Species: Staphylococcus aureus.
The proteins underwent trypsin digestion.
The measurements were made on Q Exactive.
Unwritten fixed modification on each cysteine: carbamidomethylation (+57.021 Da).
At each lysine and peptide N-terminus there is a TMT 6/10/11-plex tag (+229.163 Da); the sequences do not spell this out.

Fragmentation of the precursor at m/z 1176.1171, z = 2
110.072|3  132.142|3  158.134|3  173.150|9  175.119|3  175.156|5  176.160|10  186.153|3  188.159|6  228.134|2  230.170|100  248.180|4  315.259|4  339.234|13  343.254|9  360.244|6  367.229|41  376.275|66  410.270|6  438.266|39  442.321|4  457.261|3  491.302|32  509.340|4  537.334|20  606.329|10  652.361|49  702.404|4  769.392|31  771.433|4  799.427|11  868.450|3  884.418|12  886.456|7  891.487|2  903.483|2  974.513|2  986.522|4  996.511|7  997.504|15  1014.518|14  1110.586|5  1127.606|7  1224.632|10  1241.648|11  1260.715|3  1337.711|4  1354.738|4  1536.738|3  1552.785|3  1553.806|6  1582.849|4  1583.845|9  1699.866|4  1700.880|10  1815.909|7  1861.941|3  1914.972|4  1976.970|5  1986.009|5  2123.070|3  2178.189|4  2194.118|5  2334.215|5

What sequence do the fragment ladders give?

The uncharged mass of the precursor at m/z 1176.1171 (2+) is 2350.220 Da.

The y series is read from the C-terminus and starts from water plus a proton (19.018):
y1 376.275: +357.257 = K(+229.16)
y2 491.302: +115.027 = D
y3 606.329: +115.027 = D
y4 769.392: +163.063 = Y
y5 884.418: +115.026 = D
y6 997.504: +113.086 = L/I
y7 1110.586: +113.082 = L/I
y8 1224.632: +114.046 = N
y9 1337.711: +113.079 = L/I
y 1699.866: +362.155 = a gap, left open
Gap from the last y ion to MH+: 651.36 = a gap, left open

b ions read from the N-terminal end; the starting point is a proton (1.007):
b1 367.229: +366.222 = H with the terminal +229.16
b2 438.266: +71.037 = A
b3 537.334: +99.068 = V
b4 652.361: +115.027 = D
b5 799.427: +147.066 = F
b6 886.456: +87.029 = S
b7 1014.518: +128.062 = Q
b8 1127.606: +113.088 = L/I
b9 1241.648: +114.042 = N
b10 1354.738: +113.090 = L/I
b12 1582.849: +228.111 = a gap that may be D + L/I, or E + V, or M + P (this step gives no order)

The matched peptide is HAVDFSQINILDYDDK, calculated mass 2350.221 Da. The steps do not tell L from I, so the letters chosen there are not shown by the ladders.

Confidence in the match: very strong, 99%
Assigned peaks: 110.072 imm. H | 228.134 int. IN | 230.170 cleaved tag | 339.234 a1 | 367.229 b1 | 376.275 y1 | 410.270 a2 | 438.266 b2 | 491.302 y2 | 509.340 a3 | 537.334 b3 | 606.329 y3 | 652.361 b4 | 769.392 y4 | 771.433 a5 | 799.427 b5 | 868.450 b6-18 | 884.418 y5 | 886.456 b6 | 986.522 a7 | 996.511 b7-18 | 997.504 y6 | 1014.518 b7 | 1110.586 y7 | 1127.606 b8 | 1224.632 y8 | 1241.648 b9 | 1337.711 y9 | 1354.738 b10 | 1582.849 b12 | 1699.866 y12